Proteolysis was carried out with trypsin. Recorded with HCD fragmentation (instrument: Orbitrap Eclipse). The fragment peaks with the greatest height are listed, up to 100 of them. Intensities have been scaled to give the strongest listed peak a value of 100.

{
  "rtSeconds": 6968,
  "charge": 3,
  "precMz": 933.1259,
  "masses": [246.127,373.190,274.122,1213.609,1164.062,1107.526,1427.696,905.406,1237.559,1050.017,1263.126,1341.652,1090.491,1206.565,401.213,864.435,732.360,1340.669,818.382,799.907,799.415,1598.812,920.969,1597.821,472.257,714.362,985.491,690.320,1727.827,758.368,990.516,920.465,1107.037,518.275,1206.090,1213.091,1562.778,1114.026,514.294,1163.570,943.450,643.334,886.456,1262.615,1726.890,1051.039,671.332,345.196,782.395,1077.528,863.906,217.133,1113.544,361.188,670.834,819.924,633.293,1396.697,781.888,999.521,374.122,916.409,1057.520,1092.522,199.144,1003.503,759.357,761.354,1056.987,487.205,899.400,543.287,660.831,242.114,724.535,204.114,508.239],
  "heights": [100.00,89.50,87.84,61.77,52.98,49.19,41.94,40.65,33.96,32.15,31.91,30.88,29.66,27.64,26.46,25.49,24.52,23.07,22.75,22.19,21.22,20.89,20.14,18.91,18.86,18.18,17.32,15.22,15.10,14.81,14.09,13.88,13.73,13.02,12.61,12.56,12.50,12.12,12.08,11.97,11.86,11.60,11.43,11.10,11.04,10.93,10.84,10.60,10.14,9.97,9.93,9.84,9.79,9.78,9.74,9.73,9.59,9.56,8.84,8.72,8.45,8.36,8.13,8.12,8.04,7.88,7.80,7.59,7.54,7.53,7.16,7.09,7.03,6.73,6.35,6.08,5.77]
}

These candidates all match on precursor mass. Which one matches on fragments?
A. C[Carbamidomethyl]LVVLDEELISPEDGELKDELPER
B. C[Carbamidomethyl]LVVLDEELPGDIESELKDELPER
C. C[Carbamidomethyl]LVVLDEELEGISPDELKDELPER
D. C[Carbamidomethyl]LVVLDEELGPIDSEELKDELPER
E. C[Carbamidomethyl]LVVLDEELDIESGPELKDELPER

Final answer: C, C[Carbamidomethyl]LVVLDEELEGISPDELKDELPER.

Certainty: 99%
Interpreted peaks: 246.127 (a2) | 274.122 (b2) | 345.196 (a3) | 373.190 (b3) | 401.213 (y3) | 472.257 (b4) | 487.205 (internal LDEE) | 514.294 (y4) | 643.334 (y5) | 670.834 (y11++) | 671.332 (y11++ isotope) | 714.362 (y12++) | 758.368 (y6) | 799.415 (y14++) | 886.456 (y7) | 920.465 (y16++) | 920.969 (y16++ isotope) | 1107.037 (y19++) | 1163.570 (y20++) | 1213.091 (y21++) | 1262.615 (y22++) | 1263.126 (y22++ isotope) | 1340.669 (y11) | 1427.696 (y12) | 1597.821 (y14) | 1598.812 (y14 isotope)